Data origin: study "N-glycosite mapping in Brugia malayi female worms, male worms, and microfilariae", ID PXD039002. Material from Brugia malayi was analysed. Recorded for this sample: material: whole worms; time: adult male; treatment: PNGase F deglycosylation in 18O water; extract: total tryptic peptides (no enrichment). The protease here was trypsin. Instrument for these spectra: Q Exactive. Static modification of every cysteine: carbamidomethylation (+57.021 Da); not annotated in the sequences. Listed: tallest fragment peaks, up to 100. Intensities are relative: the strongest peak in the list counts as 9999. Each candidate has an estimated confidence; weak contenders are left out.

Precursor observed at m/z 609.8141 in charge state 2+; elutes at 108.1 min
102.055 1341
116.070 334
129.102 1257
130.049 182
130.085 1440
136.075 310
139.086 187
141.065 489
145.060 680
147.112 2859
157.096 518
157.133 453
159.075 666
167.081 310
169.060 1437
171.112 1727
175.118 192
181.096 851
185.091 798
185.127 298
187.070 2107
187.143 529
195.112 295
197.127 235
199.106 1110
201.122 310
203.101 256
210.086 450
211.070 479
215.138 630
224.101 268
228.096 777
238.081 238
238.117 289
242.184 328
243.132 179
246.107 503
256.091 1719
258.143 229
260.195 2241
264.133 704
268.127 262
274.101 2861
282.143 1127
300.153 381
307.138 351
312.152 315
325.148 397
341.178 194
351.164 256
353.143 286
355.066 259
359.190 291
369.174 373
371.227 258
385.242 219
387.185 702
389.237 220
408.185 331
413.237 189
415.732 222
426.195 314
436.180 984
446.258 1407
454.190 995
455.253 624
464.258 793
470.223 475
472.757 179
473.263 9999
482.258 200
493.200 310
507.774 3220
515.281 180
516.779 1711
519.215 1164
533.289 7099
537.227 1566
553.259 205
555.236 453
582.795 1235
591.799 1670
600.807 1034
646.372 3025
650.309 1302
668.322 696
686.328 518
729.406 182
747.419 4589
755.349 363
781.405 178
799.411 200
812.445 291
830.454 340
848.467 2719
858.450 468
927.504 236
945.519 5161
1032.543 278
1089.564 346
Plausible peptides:
  EGSPTTISGEIK (secure, 99%)
Matched intensity: 79%; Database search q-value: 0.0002; Order taken from the database: none
Ions assigned: 102.06 a1+; 129.10 y1-H2O+; 130.09 y1-NH3+; 145.06 int. GS; 147.11 y1+; 157.10 int. SP-CO; 159.08 a2+; 167.08 int. SP-H2O; 169.06 b2-H2O+; 171.11 int. PT-CO; 181.10 int. PT-H2O; 185.09 int. SP; 187.07 b2+; 187.14 int. TI-CO; 197.13 int. TI-H2O; 199.11 int. PT; 201.12 int. IS; 203.10 int. TT; 215.14 int. TI; 242.18 y2-H2O+; 243.13 int. EI; 246.11 a3+; 256.09 b3-H2O+; 258.14 int. ISG; 260.20 y2+; 274.10 b3+; 282.14 int. PTT-H2O; 300.15 int. PTT; 353.14 b4-H2O+; 359.19 int. TISG; 371.23 y3-H2O+; 387.19 int. SPTT; 389.24 y3+; 413.24 int. PTTI; 415.73 y8-H2O++; 446.26 y4+; 454.19 b5-H2O+; 464.26 y9-H2O++; 473.26 y9++; 507.77 y10-H2O++; 515.28 y5-H2O+; 516.78 y10++; 533.29 y5+; 555.24 b6-H2O+; 600.81 parent-H2O++; 646.37 y6+; 668.32 b7-H2O+; 686.33 b7+; 729.41 y7-H2O+; 747.42 y7+; 755.35 b8-H2O+; 830.45 y8-H2O+; 848.47 y8+; 927.50 y9-H2O+; 945.52 y9+; 1032.54 y10+; 1089.56 y11+